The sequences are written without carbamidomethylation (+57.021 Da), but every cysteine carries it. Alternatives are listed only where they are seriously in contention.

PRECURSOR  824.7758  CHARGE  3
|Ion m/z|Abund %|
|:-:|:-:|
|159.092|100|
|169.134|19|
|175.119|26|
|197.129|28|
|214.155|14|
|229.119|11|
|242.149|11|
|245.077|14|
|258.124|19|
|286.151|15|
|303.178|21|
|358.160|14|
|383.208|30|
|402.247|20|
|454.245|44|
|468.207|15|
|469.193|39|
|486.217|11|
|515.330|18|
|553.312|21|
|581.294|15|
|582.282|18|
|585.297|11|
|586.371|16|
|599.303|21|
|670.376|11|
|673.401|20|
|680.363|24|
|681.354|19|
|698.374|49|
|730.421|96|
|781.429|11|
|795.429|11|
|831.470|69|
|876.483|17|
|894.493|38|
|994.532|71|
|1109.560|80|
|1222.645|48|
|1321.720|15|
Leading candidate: QLEDLVPVWAVLDYTGSALVQR (confident)
PTMs: none | Formula: C113H178N28O34 | Theoretical neutral mass: 2471.3060 Da | Share of listed intensity explained: 96% | Backbone bonds with an ion: 18 of 21 | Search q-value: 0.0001 | Organism: Madurella mycetomatis | Residues whose order the peaks leave open: Q1-L2, E3-D4, W9-A10
Annotation: 159.092 [imm W] | 730.421 [y7] | 1109.560 [y10] | 994.532 [y9] | 831.470 [y8] | 698.374 [b6] | 1222.645 [y11] | 454.245 [internal-PVWA] | 469.193 [b4-NH3] | 894.493 [b8] | 383.208 [internal-PVW] | 197.129 [internal-VP] | 175.119 [y1] | 680.363 [b6-H2O] | 553.312 [internal-PVWAV] | 599.303 [b5] | 303.178 [y2] | 673.401 [y6] | 402.247 [y3] | 169.134 [internal-VP-CO] | 258.124 [internal-WA] | 515.330 [y4] | 582.282 [b5-NH3] | 876.483 [b8-H2O] | 586.371 [y5] | 468.207 [b4-H2O] | 1321.720 [y12] | 286.151 [y2-NH3] | 581.294 [b5-H2O] | 358.160 [internal-LED] | 214.155 [a2] | 245.077 [internal-ED] | 486.217 [b4] | 670.376 [a6] | 795.429 [b7] | 242.149 [b2] | 229.119 [internal-DL]

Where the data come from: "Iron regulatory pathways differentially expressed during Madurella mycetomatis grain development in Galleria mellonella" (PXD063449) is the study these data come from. The sample was sourced from Madurella mycetomatis. Recorded for this sample: strain: MM55; material: mycelia; treatment: iron limitation; time: 7 days; medium: iron-deplete yeast nitrogen base with glucose and glutamine, pH 6.5; extract: SDS lysate, FASP tryptic digest. Digestion protease: trypsin. The measurements used Q Exactive as the mass spectrometer and HCD for fragmentation.